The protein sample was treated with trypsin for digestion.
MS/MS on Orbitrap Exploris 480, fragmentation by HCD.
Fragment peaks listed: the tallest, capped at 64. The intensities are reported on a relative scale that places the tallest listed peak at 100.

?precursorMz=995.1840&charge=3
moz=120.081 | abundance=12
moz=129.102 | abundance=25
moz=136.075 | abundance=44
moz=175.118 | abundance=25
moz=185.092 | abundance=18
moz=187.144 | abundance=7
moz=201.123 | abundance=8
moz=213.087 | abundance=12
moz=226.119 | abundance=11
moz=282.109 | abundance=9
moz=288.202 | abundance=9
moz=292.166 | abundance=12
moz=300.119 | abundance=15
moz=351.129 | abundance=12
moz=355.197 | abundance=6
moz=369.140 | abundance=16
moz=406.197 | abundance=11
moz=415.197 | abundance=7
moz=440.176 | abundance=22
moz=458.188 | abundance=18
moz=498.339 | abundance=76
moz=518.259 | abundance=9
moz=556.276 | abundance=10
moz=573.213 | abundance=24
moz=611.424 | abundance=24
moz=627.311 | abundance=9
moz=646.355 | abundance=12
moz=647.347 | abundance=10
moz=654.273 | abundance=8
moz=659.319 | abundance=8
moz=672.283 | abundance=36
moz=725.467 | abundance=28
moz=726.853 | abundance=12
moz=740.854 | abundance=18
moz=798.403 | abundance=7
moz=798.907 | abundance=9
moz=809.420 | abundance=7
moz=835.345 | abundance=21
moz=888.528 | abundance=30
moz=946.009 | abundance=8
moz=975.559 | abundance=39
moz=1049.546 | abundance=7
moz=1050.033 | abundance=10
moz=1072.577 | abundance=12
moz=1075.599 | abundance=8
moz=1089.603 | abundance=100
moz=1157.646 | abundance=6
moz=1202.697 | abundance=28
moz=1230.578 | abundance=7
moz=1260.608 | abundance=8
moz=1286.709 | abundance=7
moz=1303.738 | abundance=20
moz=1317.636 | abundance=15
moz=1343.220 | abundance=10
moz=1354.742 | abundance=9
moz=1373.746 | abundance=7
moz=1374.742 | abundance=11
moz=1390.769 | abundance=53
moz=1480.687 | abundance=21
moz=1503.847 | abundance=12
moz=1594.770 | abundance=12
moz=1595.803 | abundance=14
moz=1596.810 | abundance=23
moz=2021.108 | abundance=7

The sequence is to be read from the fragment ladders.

The precursor ion (m/z 995.1840, charge 3+) has a neutral mass of 2982.530 Da.

Take water plus a proton (19.018) as the start and read the y series from the C-terminus:
y1 175.118: +156.100 = R
y2 288.202: +113.084 = L/I
y4 498.339: +210.137 = a gap that fits L/I + P (order open)
y5 611.424: +113.085 = L/I
y6 725.467: +114.043 = N
y7 888.528: +163.061 = Y
y8 975.559: +87.031 = S
y9 1089.603: +114.044 = N
y10 1202.697: +113.094 = L/I
y11 1303.738: +101.041 = T
y12 1390.769: +87.031 = S
y13 1503.847: +113.078 = L/I
y ion 2021.108: +517.261 = a gap of unknown composition
The last y ion falls 962.43 short of MH+, which corresponds to a gap of unknown composition

b series, read from the N-terminus, starting from a proton (1.007):
b2 213.087: +212.080 = a gap that fits D + P (order open)
b3 300.119: +87.032 = S
b5 458.188: +158.069 = a gap that fits A + S, or G + T (order open)
b6 573.213: +115.025 = D
b7 672.283: +99.070 = V
b8 835.345: +163.062 = Y
b ion 1260.608: +425.263 = a gap of unknown composition
b ion 1317.636: +57.028 = G
b ion 1480.687: +163.051 = Y

From b 835.345, y 2021.108 and the neutral mass: 128.09 = K
From b 1260.608, y 2021.108 and the neutral mass: 297.17 = a gap of unknown composition

The steps fix [212.080 Da]S[158.069 Da]DVYK[297.17 Da]GYLSTLNSYNL[210.137 Da]LR, where a mass stands for residues that they leave open. Any L could be I.

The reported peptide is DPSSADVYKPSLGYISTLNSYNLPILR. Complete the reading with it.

212.080 Da is DP, whose residues add up to 212.080.
158.069 Da is SA, whose residues add up to 158.069.
297.17 Da is PSL, whose residues add up to 297.169.
210.137 Da is PI, whose residues add up to 210.137.
The whole peptide comes to 2982.534 Da, against 2982.530 measured.

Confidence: very high
Peak annotations:
  136.08 Imm-Y
  175.12 y1
  185.09 a2
  201.12 int. SL
  213.09 b2
  282.11 b3-H2O
  288.20 y2
  292.17 int. YK
  300.12 b3
  355.20 int. PSLG
  369.14 b4-H2O
  440.18 b5-H2O
  458.19 b5
  498.34 y4
  518.26 int. PSLGY
  573.21 b6
  611.42 y5
  654.27 b7-H2O
  659.32 b13++
  672.28 b7
  725.47 y6
  740.85 b14++
  835.35 b8
  888.53 y7
  975.56 y8
  1072.58 y9-NH3
  1089.60 y9
  1202.70 y10
  1260.61 b12
  1286.71 y11-NH3
  1303.74 y11
  1317.64 b13
  1373.75 y12-NH3
  1374.74 y12-NH3 isotope
  1390.77 y12
  1480.69 b14
  1503.85 y13
  2021.11 y18